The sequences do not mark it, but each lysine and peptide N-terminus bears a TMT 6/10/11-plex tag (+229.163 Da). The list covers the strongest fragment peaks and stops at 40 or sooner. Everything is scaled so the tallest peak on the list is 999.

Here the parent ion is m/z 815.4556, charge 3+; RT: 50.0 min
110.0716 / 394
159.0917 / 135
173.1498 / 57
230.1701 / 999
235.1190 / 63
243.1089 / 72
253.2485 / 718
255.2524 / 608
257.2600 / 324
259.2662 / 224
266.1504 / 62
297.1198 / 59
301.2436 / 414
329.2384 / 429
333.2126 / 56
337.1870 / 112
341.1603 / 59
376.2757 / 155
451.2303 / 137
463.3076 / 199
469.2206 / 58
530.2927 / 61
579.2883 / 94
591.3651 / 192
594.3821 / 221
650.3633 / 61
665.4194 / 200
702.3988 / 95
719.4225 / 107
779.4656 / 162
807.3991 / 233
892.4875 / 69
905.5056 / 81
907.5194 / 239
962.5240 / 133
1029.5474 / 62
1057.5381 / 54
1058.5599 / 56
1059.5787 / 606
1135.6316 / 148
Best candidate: VPPAANQVELHPGWQQSK
Reliability: high, 99%
Formula: C105[13C]8H176N28[15N]2O30
Calculated mass: 2443.3378 Da
Precursor mass error: +2.9 ppm
Matched intensity: 69%
Bonds covered: 13 of 17
Order not fixed by the main ion series: P2-A4, V8-E9, L10-H11
Identified fragments: 376.2757 [y1], 463.3076 [y2], 591.3651 [y3], 719.4225 [y4], 905.5056 [y5], 962.5240 [y6], 1059.5787 [y7], 530.2927 [y7++], 1058.5599 [y17++], 329.2384 [b1], 594.3821 [b4], 665.4194 [b5], 779.4656 [b6], 907.5194 [b7], 1135.6316 [b9], 702.3988 [y4-NH3], 301.2436 [a1], 235.1190 [internal HP], 243.1089 [internal NQ], 266.1504 [internal PPA], 337.1870 [internal PPAA], 341.1603 [internal PGW], 451.2303 [internal PPAAN], 469.2206 [internal PGWQ], 579.2883 [internal PPAANQ], 110.0716 [H immonium], 159.0917 [W immonium], 230.1701 [tag ion]

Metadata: Source species: Lathyrus oleraceus subsp. oleraceus. Recorded for this sample: material: seed protein isolate. The proteins had been digested by trypsin. Recorded on Q Exactive.